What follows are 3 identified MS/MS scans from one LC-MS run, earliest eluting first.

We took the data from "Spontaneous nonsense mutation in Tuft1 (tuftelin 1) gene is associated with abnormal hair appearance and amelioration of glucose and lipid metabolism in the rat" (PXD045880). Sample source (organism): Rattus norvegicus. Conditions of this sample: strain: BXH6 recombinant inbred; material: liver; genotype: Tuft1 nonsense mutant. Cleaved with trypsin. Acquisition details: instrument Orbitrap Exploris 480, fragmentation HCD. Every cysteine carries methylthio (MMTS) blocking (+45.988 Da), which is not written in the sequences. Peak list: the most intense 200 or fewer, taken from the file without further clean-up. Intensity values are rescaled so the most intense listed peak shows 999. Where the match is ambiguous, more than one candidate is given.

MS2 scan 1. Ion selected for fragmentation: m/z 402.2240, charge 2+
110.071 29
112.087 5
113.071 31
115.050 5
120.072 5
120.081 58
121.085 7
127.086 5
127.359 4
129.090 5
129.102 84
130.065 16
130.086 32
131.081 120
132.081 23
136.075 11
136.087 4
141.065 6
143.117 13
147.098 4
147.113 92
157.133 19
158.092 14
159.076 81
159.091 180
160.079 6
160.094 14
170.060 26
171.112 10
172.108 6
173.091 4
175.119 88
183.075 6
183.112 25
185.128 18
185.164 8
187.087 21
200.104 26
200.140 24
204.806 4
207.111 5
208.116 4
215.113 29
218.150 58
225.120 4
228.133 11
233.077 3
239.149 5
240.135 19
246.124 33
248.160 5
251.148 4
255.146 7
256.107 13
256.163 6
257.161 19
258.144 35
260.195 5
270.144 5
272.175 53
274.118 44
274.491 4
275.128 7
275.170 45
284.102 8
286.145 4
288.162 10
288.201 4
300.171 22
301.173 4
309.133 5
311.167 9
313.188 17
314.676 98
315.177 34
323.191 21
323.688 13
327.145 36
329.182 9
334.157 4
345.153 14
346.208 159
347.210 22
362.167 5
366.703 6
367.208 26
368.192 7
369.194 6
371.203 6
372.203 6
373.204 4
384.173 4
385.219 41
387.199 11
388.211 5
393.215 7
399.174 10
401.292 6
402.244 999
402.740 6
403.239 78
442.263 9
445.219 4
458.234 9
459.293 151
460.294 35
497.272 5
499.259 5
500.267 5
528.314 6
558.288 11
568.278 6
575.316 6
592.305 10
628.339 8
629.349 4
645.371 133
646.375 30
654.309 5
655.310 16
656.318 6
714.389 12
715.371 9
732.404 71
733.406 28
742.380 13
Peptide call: ASWIAQK, confident, 99%
Intensity explained: 49%
Assigned peaks:
m/z 159.091: imm W
m/z 346.208: y3
m/z 459.293: y4
m/z 645.371: y5
m/z 131.081: a2
m/z 314.676: y5-NH3^2
m/z 147.113: y1
m/z 129.102: y1-H2O
m/z 159.076: b2
m/z 732.404: y6
m/z 272.175: int(WI-CO)
m/z 275.170: y2
m/z 274.118: int(SW)
m/z 327.145: b3-H2O
m/z 258.144: y2-NH3
m/z 460.294: y4+i
m/z 315.177: y5-NH3^2+i
m/z 246.124: int(SW-CO)
m/z 130.086: y1-NH3
m/z 646.375: y5+i
m/z 733.406: y6+i
m/z 200.104: int(AQ)
m/z 300.171: int(WI)
m/z 347.210: y3+i
m/z 323.191: y5^2
m/z 157.133: int(IA-CO)
m/z 257.161: y2-H2O
m/z 185.128: int(IA)
m/z 313.188: int(IAQ)
m/z 345.153: b3
m/z 160.094: imm W+i
m/z 256.107: int(SW-H2O)
m/z 714.389: y6-H2O
m/z 387.199: int(SWI)
m/z 329.182: y3-NH3
m/z 715.371: y6-NH3
m/z 458.234: b4
m/z 442.263: y4-NH3
m/z 628.339: y5-NH3
m/z 393.215: p-H2O^2
m/z 141.065: b2-H2O
m/z 160.079: b2+i
m/z 369.194: int(SWI-H2O)
m/z 172.108: int(AQ-CO)
m/z 366.703: y6^2
m/z 301.173: int(WI)+i

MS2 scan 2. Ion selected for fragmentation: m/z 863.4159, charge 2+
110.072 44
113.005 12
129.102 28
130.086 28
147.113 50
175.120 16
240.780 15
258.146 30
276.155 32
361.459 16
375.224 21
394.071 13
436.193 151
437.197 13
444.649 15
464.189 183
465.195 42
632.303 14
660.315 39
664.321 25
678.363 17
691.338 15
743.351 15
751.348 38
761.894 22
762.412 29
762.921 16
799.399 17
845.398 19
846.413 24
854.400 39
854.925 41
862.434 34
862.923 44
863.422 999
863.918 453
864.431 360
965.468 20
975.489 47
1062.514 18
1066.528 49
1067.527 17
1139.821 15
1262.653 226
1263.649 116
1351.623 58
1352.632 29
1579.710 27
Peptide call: [-17.0265]-QGTGHPVTTISSSDVEK, confident, 99%
Intensity explained: 80%
Assigned peaks:
m/z 863.422: p^2
m/z 863.918: p^2+i
m/z 1262.653: y12
m/z 464.189: b5
m/z 436.193: a5
m/z 1263.649: y12+i
m/z 1351.623: b14
m/z 147.113: y1
m/z 1066.528: y10
m/z 975.489: b10
m/z 110.072: imm H
m/z 465.195: b5+i
m/z 660.315: b7
m/z 854.400: p-H2O^2
m/z 751.348: y7
m/z 276.155: y2
m/z 258.146: y2-H2O
m/z 1352.632: b14+i
m/z 129.102: y1-H2O
m/z 130.086: y1-NH3
m/z 1579.710: b16
m/z 664.321: y6
m/z 846.413: y8-H2O
m/z 375.224: y3
m/z 965.468: y9
m/z 1062.514: b11
m/z 1067.527: y10+i
m/z 799.399: y16-NH3^2
m/z 743.351: b8-H2O
m/z 437.197: a5+i

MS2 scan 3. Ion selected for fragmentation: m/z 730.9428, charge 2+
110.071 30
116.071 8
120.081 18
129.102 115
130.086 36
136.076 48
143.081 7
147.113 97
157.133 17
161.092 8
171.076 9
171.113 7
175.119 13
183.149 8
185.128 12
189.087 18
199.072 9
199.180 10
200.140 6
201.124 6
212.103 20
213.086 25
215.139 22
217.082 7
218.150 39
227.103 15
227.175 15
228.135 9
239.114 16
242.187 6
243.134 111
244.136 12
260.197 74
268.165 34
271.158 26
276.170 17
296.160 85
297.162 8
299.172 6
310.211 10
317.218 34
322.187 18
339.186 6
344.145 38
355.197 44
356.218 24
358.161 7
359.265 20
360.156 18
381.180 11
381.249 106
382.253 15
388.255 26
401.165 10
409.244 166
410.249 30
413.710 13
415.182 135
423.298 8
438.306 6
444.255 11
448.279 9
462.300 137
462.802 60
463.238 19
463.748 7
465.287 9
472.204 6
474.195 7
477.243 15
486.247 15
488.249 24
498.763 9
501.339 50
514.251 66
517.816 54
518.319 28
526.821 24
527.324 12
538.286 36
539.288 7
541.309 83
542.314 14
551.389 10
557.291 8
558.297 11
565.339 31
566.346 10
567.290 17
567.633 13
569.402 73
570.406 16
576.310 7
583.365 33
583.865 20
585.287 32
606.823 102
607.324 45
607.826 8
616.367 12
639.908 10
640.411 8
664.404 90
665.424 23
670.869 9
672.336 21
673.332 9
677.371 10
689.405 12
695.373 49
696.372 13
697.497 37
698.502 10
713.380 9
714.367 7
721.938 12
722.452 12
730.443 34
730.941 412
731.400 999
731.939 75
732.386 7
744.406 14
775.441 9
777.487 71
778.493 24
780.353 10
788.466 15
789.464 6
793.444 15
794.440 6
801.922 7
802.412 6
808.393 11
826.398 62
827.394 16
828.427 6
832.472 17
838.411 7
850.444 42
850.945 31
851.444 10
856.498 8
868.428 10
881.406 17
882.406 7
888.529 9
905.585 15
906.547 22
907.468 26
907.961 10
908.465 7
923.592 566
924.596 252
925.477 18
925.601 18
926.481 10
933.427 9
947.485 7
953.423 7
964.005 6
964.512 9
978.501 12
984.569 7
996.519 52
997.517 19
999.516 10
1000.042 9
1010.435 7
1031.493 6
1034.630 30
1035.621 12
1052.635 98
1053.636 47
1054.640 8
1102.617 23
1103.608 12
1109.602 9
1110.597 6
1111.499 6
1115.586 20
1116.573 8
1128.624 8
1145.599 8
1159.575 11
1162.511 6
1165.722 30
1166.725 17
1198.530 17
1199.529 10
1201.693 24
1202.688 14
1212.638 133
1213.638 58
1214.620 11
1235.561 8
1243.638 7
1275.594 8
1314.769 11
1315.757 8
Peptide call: [-17.0265]-QAILEPEKPIVLK, confident, 99%
Intensity explained: 48%
Assigned peaks:
m/z 923.592: y8
m/z 730.941: p^2
m/z 924.596: y8+i
m/z 409.244: b4
m/z 462.300: y8^2
m/z 129.102: y1-H2O
m/z 243.134: int(LE)
m/z 381.249: a4
m/z 1052.635: y9
m/z 147.113: y1
m/z 664.404: int(PEKPIV)
m/z 296.160: b3
m/z 260.197: y2
m/z 569.402: y5
m/z 462.802: y8^2+i
m/z 517.816: y9-H2O^2
m/z 1053.636: y9+i
m/z 355.197: int(PEK)
m/z 697.497: y6
m/z 130.086: y1-NH3
m/z 538.286: b5
m/z 268.165: a3
m/z 583.365: y10^2
m/z 565.339: int(PEKPI)
m/z 1165.722: y10
m/z 410.249: b4+i
m/z 1034.630: y9-H2O
m/z 518.319: y9-H2O^2+i
m/z 526.821: y9^2
m/z 1201.693: b11
m/z 356.218: int(ILE)
m/z 1102.617: b10
m/z 215.139: int(LE-CO)
m/z 359.265: y3
m/z 583.865: y10^2+i
m/z 925.601: y8+2i
m/z 1166.725: y10+i
m/z 157.133: int(AI-CO)
m/z 570.406: y5+i
m/z 382.253: a4+i
m/z 227.175: int(IL)
m/z 905.585: y8-H2O
m/z 227.103: int(EP)
m/z 1202.688: b11+i
m/z 527.324: y9^2+i
m/z 721.938: p-H2O^2
m/z 185.128: int(AI)
m/z 244.136: int(LE)+i
m/z 1314.769: b12
m/z 698.502: y6+i
m/z 566.346: int(PEKPI)+i
m/z 639.908: y11^2
m/z 310.211: int(PIV)
m/z 199.180: int(IL-CO)
m/z 1054.640: y9+2i
m/z 640.411: y11^2+i
m/z 297.162: b3+i
m/z 423.298: int(PIVL)
m/z 539.288: b5+i
m/z 438.306: int(KPIV)
m/z 242.187: y2-H2O